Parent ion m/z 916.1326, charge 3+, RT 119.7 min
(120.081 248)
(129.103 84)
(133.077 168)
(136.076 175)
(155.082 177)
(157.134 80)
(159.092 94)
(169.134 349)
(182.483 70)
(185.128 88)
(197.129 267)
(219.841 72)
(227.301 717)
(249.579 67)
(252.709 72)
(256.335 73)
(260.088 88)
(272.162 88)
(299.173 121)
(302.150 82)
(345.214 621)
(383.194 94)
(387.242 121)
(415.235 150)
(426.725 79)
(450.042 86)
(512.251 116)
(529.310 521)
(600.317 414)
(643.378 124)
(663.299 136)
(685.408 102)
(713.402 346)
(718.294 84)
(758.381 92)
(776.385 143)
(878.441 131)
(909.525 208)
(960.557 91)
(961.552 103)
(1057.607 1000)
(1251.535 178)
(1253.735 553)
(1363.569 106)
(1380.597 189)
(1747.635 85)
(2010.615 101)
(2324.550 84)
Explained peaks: 345.214: y3 +PTK; 643.378: y6 +NAI; 960.557: y9 +GFI; 1057.607: y10 +P; 529.310: y10^2+; 1253.735: y12 +PV; 878.441: y25^3+; 185.128: b2 +IA; 272.162: b3 +S; 663.299: b6 +EFD; 776.385: b7 +L; 1251.535: b12; 1380.597: b13 +E; 129.103: y1-H2O; 383.194: b4-H2O; 758.381: b7-H2O; 157.134: a2; 155.082: int PG; 169.134: int PV-CO; 197.129: int PV; 260.088: int SGD; 299.173: int INA; 302.150: int PGF; 415.235: int PGFI; 600.317: int PGFINA; 120.081: immonium F; 961.552: y9 M+1
Call: IASEFDLSSGDEELPVPGFINAIPTK
Estimated probability: 90%
Precursor mass error: +0.4 ppm; Backbone bonds with an ion: 12 of 25; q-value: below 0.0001; Neutral mass: 2745.376 Da

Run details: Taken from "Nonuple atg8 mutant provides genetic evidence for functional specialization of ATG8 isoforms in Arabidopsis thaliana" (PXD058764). The biological source of the sample is Arabidopsis thaliana. Recorded for this sample: strain: Col-0; material: seedlings, 7-day-old; extract: streptavidin pull-down of biotinylated proteins, on-bead trypsin digest. Digested with trypsin. Tandem mass spectra were obtained on Orbitrap Exploris 480 by means of HCD fragmentation.